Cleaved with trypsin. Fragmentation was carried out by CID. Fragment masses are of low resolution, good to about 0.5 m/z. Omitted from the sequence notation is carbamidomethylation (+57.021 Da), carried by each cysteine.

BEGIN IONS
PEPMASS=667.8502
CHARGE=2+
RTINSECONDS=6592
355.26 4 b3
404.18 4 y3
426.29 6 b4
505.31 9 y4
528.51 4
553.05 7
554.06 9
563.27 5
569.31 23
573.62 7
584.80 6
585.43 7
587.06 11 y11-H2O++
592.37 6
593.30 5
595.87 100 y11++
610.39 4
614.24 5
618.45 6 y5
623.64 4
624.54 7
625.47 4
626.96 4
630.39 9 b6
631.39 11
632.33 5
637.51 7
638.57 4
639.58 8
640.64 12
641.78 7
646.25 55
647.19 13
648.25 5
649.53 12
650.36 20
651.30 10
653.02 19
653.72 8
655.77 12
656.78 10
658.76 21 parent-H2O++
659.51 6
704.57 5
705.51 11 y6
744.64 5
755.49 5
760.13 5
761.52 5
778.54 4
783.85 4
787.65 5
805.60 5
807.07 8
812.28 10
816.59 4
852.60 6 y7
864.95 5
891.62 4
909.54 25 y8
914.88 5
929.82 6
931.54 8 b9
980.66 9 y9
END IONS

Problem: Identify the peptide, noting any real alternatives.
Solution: [+43.0058]-TPIAGFSLTQEK, probability 90%

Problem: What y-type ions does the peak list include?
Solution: y3, y4, y5, y6, y7, y8, y9 and y11.

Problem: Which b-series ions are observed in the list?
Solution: b3, b4, b6 and b9.